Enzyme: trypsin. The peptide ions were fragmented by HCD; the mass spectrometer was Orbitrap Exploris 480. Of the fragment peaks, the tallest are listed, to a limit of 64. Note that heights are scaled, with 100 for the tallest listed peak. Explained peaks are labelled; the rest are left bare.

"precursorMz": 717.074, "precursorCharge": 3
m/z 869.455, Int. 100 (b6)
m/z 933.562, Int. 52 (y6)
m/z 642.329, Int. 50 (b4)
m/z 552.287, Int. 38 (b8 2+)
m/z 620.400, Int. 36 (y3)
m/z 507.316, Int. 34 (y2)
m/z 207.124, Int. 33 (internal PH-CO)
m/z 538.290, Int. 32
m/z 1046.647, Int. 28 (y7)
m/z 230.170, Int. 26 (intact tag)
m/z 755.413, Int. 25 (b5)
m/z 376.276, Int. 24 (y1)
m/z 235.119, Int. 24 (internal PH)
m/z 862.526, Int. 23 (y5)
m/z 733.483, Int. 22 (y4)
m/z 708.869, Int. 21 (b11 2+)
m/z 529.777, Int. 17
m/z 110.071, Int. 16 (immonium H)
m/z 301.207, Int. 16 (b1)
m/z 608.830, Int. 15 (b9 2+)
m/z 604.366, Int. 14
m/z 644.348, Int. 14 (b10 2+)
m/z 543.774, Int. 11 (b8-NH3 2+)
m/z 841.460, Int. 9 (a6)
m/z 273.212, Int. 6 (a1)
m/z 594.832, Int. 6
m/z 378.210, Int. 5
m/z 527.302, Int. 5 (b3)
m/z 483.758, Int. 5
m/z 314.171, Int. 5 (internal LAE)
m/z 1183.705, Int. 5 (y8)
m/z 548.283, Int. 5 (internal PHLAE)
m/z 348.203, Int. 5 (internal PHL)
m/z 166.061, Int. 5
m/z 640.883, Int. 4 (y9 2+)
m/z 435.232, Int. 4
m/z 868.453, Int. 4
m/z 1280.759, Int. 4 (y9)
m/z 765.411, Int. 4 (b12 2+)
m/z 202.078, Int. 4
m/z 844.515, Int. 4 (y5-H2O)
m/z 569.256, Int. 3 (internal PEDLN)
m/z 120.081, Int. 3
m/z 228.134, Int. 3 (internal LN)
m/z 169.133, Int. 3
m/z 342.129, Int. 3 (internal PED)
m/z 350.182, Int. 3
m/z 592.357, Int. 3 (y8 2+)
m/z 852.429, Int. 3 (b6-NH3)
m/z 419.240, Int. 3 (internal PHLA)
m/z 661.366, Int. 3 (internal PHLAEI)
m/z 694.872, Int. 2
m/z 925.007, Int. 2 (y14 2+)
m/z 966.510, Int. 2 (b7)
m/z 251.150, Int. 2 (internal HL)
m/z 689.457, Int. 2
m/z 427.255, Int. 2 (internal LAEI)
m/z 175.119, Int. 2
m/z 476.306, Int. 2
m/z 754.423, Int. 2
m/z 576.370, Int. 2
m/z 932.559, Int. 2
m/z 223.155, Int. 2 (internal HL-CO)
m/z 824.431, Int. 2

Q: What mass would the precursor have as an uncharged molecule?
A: Subtract 1.00728 from the m/z and multiply the result by 3: 2148.200 Da.

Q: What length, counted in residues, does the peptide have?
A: 15 residues.

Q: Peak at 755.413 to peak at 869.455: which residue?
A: gap=114.042; residue=asparagine (N); residue mass=114.043

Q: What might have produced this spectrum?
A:
#1 [TMT6plex]-APEDLNPHLAEIIMK[TMT6plex] (99%)

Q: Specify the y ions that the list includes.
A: y1, y2, y3, y4, y5, y6, y7, y8, y9 and y14.